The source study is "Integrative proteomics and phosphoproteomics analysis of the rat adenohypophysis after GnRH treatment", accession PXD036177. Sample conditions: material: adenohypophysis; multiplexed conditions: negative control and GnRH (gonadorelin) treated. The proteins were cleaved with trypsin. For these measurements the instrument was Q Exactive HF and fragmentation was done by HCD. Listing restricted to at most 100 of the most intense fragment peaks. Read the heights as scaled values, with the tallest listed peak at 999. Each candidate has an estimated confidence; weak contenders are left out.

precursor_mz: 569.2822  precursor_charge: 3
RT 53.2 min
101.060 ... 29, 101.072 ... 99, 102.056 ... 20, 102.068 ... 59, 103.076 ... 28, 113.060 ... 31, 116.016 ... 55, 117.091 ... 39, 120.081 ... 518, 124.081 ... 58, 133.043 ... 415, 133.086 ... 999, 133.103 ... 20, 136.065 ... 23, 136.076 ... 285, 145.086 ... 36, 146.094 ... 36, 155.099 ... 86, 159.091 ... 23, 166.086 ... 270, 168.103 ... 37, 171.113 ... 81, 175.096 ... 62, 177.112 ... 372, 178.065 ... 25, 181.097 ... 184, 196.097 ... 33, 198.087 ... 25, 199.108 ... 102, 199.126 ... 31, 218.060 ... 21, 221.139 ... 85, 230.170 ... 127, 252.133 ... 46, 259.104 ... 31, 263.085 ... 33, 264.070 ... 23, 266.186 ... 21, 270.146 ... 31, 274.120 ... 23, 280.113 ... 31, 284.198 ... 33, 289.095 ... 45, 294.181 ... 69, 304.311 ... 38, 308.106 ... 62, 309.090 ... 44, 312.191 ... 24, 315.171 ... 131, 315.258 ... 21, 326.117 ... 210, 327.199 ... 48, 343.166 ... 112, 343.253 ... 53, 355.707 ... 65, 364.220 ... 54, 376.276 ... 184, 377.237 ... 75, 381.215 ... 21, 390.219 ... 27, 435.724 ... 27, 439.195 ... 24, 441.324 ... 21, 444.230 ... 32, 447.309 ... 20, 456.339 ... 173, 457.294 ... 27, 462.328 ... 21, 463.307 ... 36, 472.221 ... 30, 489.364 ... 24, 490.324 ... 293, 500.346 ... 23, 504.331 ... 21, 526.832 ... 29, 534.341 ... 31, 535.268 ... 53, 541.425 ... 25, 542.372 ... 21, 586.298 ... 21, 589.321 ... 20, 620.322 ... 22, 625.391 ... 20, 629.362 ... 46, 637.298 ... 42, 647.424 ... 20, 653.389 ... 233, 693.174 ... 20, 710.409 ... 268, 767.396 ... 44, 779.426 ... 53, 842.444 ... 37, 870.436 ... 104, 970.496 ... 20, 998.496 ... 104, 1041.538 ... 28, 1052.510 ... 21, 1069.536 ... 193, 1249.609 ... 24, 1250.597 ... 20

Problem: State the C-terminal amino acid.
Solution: Phenylalanine, F.

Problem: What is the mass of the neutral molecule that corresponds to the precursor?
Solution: Neutral mass = 3 × (m/z − 1.00728) = 1704.825 Da.

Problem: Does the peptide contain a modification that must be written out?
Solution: Yes. To report: a TMT 6/10/11-plex tag on the N-terminus, carbamidomethylation on C5 and carbamidomethylation on C11.

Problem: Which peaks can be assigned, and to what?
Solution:
101.072  imm(Q)
120.081  imm(F)
133.043  imm(C(cam))
136.076  imm(Y)
166.086  y1
230.170  intact tag
252.133  internal APT-H2O
270.146  internal APT
294.181  internal PTI-H2O
308.106  y2-H2O
312.191  internal PTI
326.117  y2
377.237  b1
439.195  y3
462.328  a2
472.221  internal PTIC[Carbamidomethyl]
490.324  b2
625.391  a3
637.298  y5
653.389  b3
710.409  b4
842.444  a5
870.436  b5
970.496  a6
998.496  b6
1041.538  a7
1052.510  b7-NH3
1069.536  b7
1249.609  b9-H2O
1250.597  b9-NH3

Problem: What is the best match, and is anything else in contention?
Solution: [TMT6plex]-FLYGC[Carbamidomethyl]QAPTIC[Carbamidomethyl]F
How sure: 0.99
Other contenders: none in contention